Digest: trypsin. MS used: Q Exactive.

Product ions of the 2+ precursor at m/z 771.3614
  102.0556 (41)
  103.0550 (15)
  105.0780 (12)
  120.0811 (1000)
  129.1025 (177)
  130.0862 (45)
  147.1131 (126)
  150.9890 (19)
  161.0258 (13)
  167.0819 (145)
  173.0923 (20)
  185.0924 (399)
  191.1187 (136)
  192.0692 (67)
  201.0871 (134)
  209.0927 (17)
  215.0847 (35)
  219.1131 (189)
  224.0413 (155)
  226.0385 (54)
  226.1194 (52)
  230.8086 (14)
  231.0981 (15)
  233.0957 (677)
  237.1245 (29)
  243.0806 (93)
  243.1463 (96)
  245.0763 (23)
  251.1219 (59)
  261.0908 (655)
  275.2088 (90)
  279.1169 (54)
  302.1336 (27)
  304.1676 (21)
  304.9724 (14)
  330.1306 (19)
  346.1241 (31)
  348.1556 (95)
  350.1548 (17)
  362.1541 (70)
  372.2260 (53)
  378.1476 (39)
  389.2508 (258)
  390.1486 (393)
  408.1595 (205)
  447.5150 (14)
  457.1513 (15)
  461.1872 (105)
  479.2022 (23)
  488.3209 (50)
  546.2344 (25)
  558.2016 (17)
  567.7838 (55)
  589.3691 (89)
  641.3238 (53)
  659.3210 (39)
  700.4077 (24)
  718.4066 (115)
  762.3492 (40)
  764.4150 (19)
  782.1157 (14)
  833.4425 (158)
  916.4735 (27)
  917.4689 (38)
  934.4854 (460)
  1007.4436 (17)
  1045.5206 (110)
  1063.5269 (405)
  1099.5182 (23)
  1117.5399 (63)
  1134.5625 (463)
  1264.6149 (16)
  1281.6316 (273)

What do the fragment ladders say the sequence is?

The precursor m/z of 771.3614 at charge 2+ translates to a neutral mass of 1540.708 Da.

We read the y series from the C-terminus, starting from water plus a proton (19.018):
y1 147.1131: +128.0953 = K
y2 275.2088: +128.0957 = K
y3 389.2508: +114.0420 = N
y4 488.3209: +99.0701 = V
y5 589.3691: +101.0482 = T
y6 718.4066: +129.0375 = E
y7 833.4425: +115.0359 = D
y8 934.4854: +101.0429 = T
y9 1063.5269: +129.0415 = E
y10 1134.5625: +71.0356 = A
y11 1281.6316: +147.0691 = F
MH+ exceeds the last y ion by 260.08, corresponding to a gap consistent with E + M

Here is the b series, read from the N-terminus and starting from a proton (1.007):
b2 261.0908: +260.0835 = a gap consistent with E + M
b3 408.1595: +147.0687 = F
b4 479.2022: +71.0427 = A

The steps fix (260.0835 Da)FAETDETVNKK, where a mass stands for residues that they leave open.

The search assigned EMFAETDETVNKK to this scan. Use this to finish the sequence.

EM weighs 260.083, for the gap of 260.0835.
Total: 1540.708 Da calculated, 1540.708 Da from the precursor.

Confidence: 99%
Ions assigned: 102.0556 (a1), 120.0811 (immonium F), 129.1025 (y1-H2O), 130.0862 (y1-NH3), 147.1131 (y1), 173.0923 (int. AE-CO), 191.1187 (int. FA-CO), 201.0871 (int. AE), 219.1131 (int. FA), 231.0981 (int. ET), 233.0957 (a2), 243.0806 (b2-H2O), 243.1463 (int. NK), 245.0763 (int. DE), 251.1219 (int. MF-CO), 261.0908 (b2), 275.2088 (y2), 279.1169 (int. MF), 302.1336 (int. AET), 346.1241 (int. ETD), 348.1556 (int. FAE), 350.1548 (int. MFA), 372.2260 (y3-NH3), 389.2508 (y3), 390.1486 (b3-H2O), 408.1595 (b3), 461.1872 (b4-H2O), 479.2022 (b4), 488.3209 (y4), 567.7838 (y10²⁺), 589.3691 (y5), 641.3238 (y11²⁺), 700.4077 (y6-H2O), 718.4066 (y6), 762.3492 (precursor-H2O²⁺), 833.4425 (y7), 916.4735 (y8-H2O), 917.4689 (y8-NH3), 934.4854 (y8), 1045.5206 (y9-H2O), 1063.5269 (y9), 1117.5399 (y10-NH3), 1134.5625 (y10), 1264.6149 (y11-NH3), 1281.6316 (y11)